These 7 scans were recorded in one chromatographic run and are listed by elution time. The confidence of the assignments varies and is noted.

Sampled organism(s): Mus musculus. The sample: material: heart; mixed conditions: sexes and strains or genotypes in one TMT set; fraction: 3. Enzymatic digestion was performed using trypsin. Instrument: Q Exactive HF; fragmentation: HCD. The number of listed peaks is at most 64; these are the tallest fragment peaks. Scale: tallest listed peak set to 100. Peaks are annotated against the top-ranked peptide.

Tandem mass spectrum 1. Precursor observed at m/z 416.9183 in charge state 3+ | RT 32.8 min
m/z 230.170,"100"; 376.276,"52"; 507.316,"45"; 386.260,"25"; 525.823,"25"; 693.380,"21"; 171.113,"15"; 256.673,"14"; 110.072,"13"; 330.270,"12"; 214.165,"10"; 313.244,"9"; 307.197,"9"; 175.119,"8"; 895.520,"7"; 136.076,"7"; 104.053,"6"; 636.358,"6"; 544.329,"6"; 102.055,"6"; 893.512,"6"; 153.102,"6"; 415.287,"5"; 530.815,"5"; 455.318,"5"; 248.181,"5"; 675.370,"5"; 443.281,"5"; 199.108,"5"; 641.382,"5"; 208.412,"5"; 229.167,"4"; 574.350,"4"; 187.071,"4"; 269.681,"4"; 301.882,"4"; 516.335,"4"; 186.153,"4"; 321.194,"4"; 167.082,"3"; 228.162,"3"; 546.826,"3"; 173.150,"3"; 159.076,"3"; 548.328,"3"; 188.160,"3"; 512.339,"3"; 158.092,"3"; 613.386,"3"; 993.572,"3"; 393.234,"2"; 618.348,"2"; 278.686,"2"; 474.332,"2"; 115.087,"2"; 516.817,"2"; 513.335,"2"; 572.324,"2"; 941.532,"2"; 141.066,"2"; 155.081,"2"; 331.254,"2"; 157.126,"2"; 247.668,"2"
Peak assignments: y1 376.276, y2 507.316, y3 636.358, y4 693.380, y5^2 525.823, y6^2 574.350, b2 199.108, b3^2 278.686, b4 613.386, b4^2 307.197, y3-18 618.348, y4-18 675.370, y5-18^2 516.817, b3-18^2 269.681, a2 171.113, internal-PK(+229.16)G 512.339, internal-K(+229.16)GE 544.329, internal-PK(+229.16)GE 641.382, immonium E 102.055, immonium M 104.053, intact tag 230.170
Possible peptides:
1. TPK(+229.16)GEMK(+229.16), probability 99%
Molecular formula: C49[13C]8H99N11[15N]2O15S | Precursor error: +1.4 ppm | Explained intensity: 60% | Backbone bonds with an ion: 6 of 6

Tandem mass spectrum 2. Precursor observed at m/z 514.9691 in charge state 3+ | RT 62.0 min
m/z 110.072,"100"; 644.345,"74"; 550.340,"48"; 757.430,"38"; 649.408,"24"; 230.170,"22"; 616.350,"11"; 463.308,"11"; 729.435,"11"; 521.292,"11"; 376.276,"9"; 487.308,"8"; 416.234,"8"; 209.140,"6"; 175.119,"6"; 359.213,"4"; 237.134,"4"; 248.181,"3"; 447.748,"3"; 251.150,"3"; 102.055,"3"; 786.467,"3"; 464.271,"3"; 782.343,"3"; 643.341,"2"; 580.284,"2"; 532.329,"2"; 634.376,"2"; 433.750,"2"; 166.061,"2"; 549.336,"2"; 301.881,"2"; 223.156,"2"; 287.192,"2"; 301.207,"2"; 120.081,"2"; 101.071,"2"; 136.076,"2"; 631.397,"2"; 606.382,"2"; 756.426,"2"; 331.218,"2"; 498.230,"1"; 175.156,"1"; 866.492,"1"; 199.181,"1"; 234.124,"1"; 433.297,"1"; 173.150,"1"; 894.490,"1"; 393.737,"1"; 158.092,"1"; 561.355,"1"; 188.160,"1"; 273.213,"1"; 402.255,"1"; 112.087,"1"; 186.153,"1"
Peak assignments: y1 376.276, y2 463.308, y3 550.340, y4 649.408, y5 786.467, y5^2 393.737, b1 359.213, b2 416.234, b4 644.345, b5 757.430, b6 894.490, b6^2 447.748, y2-18^2 223.156, y3-18 532.329, y4-18 631.397, a1 331.218, a3 487.308, a4 616.350, a5 729.435, a6 866.492, internal-HV-28 209.140, internal-HV 237.134, internal-LH 251.150, immonium E 102.055, immonium H 110.072, intact tag 230.170
Possible peptides:
1. (+229.16)-EGVELHVSSK(+229.16), probability 75%

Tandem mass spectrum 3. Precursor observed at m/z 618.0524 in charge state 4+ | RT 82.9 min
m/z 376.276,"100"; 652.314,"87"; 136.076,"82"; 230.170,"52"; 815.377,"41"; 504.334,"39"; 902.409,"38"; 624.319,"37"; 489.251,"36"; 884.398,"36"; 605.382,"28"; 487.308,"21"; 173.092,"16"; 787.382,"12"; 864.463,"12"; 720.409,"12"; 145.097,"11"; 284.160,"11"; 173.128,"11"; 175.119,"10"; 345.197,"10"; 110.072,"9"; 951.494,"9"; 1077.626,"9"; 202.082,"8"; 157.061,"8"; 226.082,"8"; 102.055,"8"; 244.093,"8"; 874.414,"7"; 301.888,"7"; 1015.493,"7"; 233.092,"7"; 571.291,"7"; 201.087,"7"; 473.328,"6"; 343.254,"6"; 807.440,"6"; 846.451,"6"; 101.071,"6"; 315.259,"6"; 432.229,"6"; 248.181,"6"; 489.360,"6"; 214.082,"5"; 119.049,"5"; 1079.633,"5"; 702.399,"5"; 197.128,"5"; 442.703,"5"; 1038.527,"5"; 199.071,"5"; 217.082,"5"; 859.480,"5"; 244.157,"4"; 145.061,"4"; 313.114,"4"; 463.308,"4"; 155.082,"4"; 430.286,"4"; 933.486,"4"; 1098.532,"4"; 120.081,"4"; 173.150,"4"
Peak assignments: y1 376.276, y2 504.334, y3 605.382, y4 720.409, y5 807.440, y6 864.463, y7 951.494, y8 1038.527, b1 345.197, b2 432.229, b3 489.251, b4 652.314, b5 815.377, b6 902.409, b7 1015.493, y2-17 487.308, y2-17^2 244.157, y4-18 702.399, y6-18 846.451, y7-18 933.486, b6-18 884.398, b8-18 1098.532, a4 624.319, a5 787.382, a6 874.414, internal-SG 145.061, internal-TA-28 145.097, internal-TA-18 155.082, internal-TA 173.092, internal-DT-18 199.071, internal-AE 201.087, internal-NS 202.082, internal-DT 217.082, internal-EN-18 226.082, internal-EN 244.093, immonium Q 101.071, immonium E 102.055, immonium Y 136.076, intact tag 230.170
Possible peptides:
1. (+229.16)-DSGYYSLTAENSSGSDTQK(+229.16) via the M+1 peak, probability 99%
Molecular formula: C98[13C]8H164N24[15N]2O41 | Explained intensity: 83% | Backbone bonds with an ion: 15 of 18

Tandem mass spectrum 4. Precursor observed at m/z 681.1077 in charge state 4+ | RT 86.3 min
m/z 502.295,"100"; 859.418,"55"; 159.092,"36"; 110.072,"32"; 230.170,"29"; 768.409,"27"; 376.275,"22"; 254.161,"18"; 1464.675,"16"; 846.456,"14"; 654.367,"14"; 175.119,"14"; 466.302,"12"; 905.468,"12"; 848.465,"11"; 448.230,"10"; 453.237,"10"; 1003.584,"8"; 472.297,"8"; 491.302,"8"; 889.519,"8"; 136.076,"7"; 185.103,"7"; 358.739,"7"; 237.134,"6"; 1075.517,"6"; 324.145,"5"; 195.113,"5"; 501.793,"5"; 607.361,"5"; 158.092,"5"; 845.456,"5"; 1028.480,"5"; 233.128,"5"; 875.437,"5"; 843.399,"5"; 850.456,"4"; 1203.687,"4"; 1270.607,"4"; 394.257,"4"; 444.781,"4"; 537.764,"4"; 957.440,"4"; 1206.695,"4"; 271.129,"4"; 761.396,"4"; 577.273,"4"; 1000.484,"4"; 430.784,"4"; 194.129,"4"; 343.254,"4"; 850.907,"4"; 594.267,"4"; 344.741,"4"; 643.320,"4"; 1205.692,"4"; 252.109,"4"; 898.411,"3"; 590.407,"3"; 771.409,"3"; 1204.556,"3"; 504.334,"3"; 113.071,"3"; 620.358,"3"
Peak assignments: y1 175.119, y3 448.230, y4 577.273, y6 761.396, y7 875.437, y9 1075.517, y10 1204.556, y12 1464.675, y14^2 859.418, b2^2 358.739, b3^2 394.257, b4^2 444.781, b5 1003.584, b5^2 502.295, y1-17 158.092, y10-17^2 594.267, y14-17^2 850.907, b7-17^2 620.358, b11-17^2 850.456, internal-PR 254.161, internal-PRPYE 643.320, immonium Y 136.076, immonium W 159.092, intact tag 230.170
Possible peptides:
1. (+229.16)-K(+229.16)EATDPRPYEAENAIESWR via the M+1 peak, probability 99%
Molecular formula: C114[13C]8H188N30[15N]2O38 | Explained intensity: 54% | Backbone bonds with an ion: 12 of 18

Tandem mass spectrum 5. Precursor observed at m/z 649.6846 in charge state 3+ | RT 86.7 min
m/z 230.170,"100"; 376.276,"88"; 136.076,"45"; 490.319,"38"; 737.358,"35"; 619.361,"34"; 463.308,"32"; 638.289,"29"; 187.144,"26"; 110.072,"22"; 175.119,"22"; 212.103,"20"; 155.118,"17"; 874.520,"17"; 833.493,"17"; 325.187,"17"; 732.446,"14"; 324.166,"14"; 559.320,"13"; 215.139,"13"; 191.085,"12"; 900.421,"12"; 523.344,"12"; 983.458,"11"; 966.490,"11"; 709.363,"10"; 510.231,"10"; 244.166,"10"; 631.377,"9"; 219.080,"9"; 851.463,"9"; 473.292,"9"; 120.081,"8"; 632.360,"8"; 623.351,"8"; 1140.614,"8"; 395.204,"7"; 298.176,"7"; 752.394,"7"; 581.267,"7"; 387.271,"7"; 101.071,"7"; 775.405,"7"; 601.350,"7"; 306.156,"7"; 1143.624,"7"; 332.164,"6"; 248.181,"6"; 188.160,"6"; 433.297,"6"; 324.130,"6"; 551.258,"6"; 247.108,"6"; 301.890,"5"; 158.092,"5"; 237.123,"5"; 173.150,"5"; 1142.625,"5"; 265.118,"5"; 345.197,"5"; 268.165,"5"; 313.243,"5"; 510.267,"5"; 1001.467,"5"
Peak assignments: y1 376.276, y2 490.319, y3 619.361, y4 732.446, y5 833.493, b3 324.166, b4 395.204, b5 510.231, b6 581.267, b7 638.289, b8 737.358, b9 900.421, b10 1001.467, y2-17 473.292, y3-18 601.350, b3-18 306.156, b10-18 983.458, a8 709.363, internal-TI-28 187.144, internal-TI 215.139, internal-YT-28 237.123, internal-YT-18 247.108, internal-YT 265.118, internal-HAD 324.130, immonium H 110.072, immonium Y 136.076, intact tag 230.170
Possible peptides:
1. SVHADAGVYTITLENK(+229.16), probability 99%
Molecular formula: C83[13C]4H140N21[15N]O28 | Precursor error: +0.4 ppm | Explained intensity: 62% | Backbone bonds with an ion: 13 of 15

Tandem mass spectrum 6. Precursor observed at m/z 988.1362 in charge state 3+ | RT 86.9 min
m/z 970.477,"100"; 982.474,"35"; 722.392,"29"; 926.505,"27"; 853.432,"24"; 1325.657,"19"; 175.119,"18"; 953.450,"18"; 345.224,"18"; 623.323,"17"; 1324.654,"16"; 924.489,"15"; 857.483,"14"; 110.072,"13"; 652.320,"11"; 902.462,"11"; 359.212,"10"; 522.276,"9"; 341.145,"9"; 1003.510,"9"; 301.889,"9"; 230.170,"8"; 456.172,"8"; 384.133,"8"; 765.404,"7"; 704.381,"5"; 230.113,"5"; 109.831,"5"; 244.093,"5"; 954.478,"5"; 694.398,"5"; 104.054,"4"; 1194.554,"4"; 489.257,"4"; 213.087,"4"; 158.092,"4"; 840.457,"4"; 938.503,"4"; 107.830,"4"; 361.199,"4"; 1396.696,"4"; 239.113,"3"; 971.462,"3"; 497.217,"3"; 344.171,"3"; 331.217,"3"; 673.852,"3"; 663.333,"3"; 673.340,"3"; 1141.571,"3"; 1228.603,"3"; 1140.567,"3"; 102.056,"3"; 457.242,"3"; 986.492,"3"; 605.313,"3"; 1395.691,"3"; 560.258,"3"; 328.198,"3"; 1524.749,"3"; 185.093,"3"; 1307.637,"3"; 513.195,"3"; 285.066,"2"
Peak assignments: y1 175.119, y2 361.199, y3 489.257, y4 652.320, y5 765.404, y6 902.462, y7 1003.510, y8 1140.567, y10 1324.654, y11 1395.691, b1 359.212, b2 522.276, b3 623.323, b4 722.392, b5 853.432, b6 982.474, b8 1194.554, y1-17 158.092, y2-17 344.171, y7-17 986.492, y10-17 1307.637, b3-18 605.313, b4-18 704.381, a1 331.217, a4 694.398, a6 954.478, internal-PS 185.093, internal-PD 213.087, internal-HT 239.113, internal-DQ 244.093, internal-PDQ 341.145, internal-PDQD 456.172, internal-PDQDG 513.195, internal-PSHTH 560.258, internal-PSHTHI 673.340, immonium E 102.056, immonium M 104.054, immonium H 110.072, intact tag 230.170, y8 isotope 1141.571, y10 isotope 1325.657, y11 isotope 1396.696
Possible peptides:
1. (+229.16)-EYTVMEPDQDGAAPSHTHIYQWR via the M+2 peak, probability 99%
Molecular formula: C128[13C]4H191N34[15N]O41S | Explained intensity: 57% | Backbone bonds with an ion: 17 of 22

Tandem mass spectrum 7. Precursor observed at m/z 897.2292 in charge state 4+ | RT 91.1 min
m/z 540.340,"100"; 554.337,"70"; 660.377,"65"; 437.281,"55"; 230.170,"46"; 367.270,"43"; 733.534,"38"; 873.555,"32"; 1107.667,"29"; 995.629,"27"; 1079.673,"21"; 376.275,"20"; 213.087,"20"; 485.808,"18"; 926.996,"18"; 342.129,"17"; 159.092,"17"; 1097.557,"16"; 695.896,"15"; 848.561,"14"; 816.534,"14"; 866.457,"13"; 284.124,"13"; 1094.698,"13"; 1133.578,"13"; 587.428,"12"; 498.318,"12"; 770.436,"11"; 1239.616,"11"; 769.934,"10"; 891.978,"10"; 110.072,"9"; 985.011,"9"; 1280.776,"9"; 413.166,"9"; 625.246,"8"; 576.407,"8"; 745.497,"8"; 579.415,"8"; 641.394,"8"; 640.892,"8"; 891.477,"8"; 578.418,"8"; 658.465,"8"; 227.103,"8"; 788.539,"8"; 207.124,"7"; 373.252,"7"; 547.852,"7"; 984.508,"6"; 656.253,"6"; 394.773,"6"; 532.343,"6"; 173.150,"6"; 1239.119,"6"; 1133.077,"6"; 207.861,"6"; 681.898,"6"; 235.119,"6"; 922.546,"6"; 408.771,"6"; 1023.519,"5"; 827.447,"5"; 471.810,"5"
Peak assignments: y1 376.275, y2 733.534, y2^2 367.270, y3 848.561, y4 995.629, y4^2 498.318, y5 1094.698, y5^2 547.852, y6 1280.776, y6^2 640.892, y8^2 769.934, y9^2 827.447, y11^2 891.477, y12^2 926.996, y13^2 984.508, y15^2 1097.557, y16^2 1133.077, y18^2 1239.119, b1 587.428, b2 658.465, b3 745.497, b3^2 373.252, b4 816.534, b4^2 408.771, b5 873.555, b5^2 437.281, b6^2 485.808, b7 1107.667, b7^2 554.337, b9^2 660.377, b10^2 695.896, b13^2 866.457, b17^2 1023.519, a4 788.539, a7 1079.673, internal-PH-28 207.124, internal-PD 213.087, internal-PE 227.103, internal-PH 235.119, internal-PDA 284.124, internal-PED 342.129, internal-DAPE 413.166, internal-PDAPED 625.246, immonium H 110.072, immonium W 159.092, intact tag 230.170, y6^2 isotope 641.394, y8^2 isotope 770.436, y11^2 isotope 891.978, y13^2 isotope 985.011, y16^2 isotope 1133.578, y18^2 isotope 1239.616
Possible peptides:
1. (+229.16)-K(+229.16)ASAGPHPDAPEDAGADEEWVFDK(+229.16)K(+229.16) via the M+2 peak, probability 99%
Molecular formula: C149[13C]16H251N35[15N]4O49 | Explained intensity: 84% | Backbone bonds with an ion: 20 of 24